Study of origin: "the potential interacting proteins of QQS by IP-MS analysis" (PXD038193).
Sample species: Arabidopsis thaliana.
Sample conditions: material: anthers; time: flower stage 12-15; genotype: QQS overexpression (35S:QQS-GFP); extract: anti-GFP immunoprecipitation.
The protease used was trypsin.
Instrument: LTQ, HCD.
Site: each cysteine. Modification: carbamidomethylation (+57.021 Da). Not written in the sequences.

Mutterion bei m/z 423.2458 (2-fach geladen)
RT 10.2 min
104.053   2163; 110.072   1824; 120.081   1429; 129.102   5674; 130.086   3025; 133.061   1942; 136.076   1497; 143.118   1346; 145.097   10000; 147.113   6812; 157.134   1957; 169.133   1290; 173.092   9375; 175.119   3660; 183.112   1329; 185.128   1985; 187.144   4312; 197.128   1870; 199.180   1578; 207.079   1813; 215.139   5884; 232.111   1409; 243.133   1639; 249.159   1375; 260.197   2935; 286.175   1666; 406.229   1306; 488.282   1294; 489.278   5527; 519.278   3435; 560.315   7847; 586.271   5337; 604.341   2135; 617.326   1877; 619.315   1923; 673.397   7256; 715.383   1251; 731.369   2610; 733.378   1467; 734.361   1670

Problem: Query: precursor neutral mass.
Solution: Mass (neutral) 844.477 Da, computed as (m/z − 1.00728) × 2.

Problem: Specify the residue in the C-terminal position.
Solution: Residue: arginine (R).

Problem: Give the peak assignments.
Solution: 145.097 -> a2; 173.092 -> b2; 175.119 -> y1; 286.175 -> b3; 489.278 -> y4; 560.315 -> y5; 673.397 -> y6

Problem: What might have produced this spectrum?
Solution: TALATVNR
Posterior probability: 99%

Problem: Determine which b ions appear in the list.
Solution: b2 and b3.